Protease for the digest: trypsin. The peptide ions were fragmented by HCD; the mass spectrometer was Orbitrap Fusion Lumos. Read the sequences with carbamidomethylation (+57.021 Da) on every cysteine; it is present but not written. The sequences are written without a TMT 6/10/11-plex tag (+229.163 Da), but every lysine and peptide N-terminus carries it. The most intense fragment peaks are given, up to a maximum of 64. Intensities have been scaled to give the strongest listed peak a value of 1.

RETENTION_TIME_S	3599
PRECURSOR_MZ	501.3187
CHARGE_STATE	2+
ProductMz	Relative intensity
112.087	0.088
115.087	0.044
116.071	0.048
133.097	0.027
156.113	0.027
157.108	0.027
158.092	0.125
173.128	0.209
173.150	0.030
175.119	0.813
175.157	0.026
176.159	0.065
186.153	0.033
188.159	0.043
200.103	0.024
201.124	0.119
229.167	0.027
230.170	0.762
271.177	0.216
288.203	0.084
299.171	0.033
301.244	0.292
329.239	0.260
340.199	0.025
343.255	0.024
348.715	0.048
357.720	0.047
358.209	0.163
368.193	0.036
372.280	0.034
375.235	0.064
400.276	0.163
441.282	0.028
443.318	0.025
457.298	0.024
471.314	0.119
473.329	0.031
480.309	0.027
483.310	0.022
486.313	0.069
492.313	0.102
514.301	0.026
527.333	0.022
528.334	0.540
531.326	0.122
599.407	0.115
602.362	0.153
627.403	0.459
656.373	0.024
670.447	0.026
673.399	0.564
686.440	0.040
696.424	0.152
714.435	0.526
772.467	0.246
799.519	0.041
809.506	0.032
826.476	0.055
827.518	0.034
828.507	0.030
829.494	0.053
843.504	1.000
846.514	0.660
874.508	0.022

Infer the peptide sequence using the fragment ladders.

Neutral mass 1000.623 Da (precursor m/z 501.3187, 2+).

y series, C-terminal residue first, counted from water plus a proton (19.018):
y1 175.119: +156.101 = R
y2 288.203: +113.084 = L/I
y3 375.235: +87.032 = S
y? 531.326: +156.091 = a gap (could be R, or G + V, in either order)
y? 602.362: +71.036 = A
y? 673.399: +71.037 = A
Between the last y ion and the whole peptide (MH+): 328.23 = V with the terminal +229.16

Stepping through the b ions from the N-terminus, beginning from a proton (1.007):
b1 329.239: +328.232 = V with the terminal +229.16
b2 400.276: +71.037 = A
b3 471.314: +71.038 = A
b4 528.334: +57.020 = G
b5 627.403: +99.069 = V
b6 714.435: +87.032 = S
b7 827.518: +113.083 = L/I
MH+ less water exceeds the last b ion by 156.10, corresponding to R

The matched peptide is VAAGVSIR, calculated mass 1000.623 Da. Caveat: nothing in these steps tells L from I.

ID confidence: 99%
Assigned peaks: y1 175.119; y2 288.203; y3 375.235; y5 531.326; y6 602.362; y7 673.399; b1 329.239; b2 400.276; b3 471.314; b4 528.334; b5 627.403; b6 714.435; b7 827.518; y1-H2O 157.108; y1-NH3 158.092; y2-NH3 271.177; y3-NH3 358.209; y5-NH3 514.301; y7-NH3 656.373; b6-H2O 696.424; b7-H2O 809.506; a1 301.244; a2 372.280; a3 443.318; a5 599.407; a6 686.440; a7 799.519; precursor-H2O^2 492.313; internal SI-CO 173.128; internal AAG 200.103; internal SI 201.124; internal AAGV 299.171; R-NH3 immonium 112.087; cleaved tag 230.170